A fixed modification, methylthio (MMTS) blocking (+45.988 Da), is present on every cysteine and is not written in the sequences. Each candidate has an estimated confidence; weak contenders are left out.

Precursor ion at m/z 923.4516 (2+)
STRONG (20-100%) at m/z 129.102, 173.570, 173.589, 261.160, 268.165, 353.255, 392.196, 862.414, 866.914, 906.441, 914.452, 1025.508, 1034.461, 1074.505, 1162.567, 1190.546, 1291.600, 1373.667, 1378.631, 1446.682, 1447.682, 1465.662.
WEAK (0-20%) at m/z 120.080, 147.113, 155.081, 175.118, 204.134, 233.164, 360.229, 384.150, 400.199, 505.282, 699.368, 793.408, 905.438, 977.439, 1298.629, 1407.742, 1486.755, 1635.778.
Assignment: IPGISSTGVGDGGNELGMGK [99%]
Modified residues: none | Chemical formula: C76H128N22O29S | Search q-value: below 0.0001 | Neutral mass: 1844.889 Da | Order not fixed by the main ion series: G8-V9, G12-E15, G17-M18
Ions assigned: 129.102 (y1-H2O), 147.113 (y1), 155.081 (int PG), 204.134 (y2), 268.165 (b3), 392.196 (y4), 505.282 (y5), 862.414 (y9), 866.914 (y19 2+), 914.452 (p-H2O 2+), 977.439 (y10), 1034.461 (y11), 1190.546 (y13), 1291.600 (y14), 1378.631 (y15), 1465.662 (y16), 1635.778 (y18)

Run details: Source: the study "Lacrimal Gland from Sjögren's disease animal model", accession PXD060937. The sample originates from Mus musculus. Recorded for this sample: material: lacrimal gland; strain: BALB/c; health: healthy control; time: 38 weeks of age; extract: urea lysate, S-Trap tryptic digest. Proteins were subjected to digestion with trypsin. MS2 spectra: HCD, acquired on Orbitrap Fusion ETD.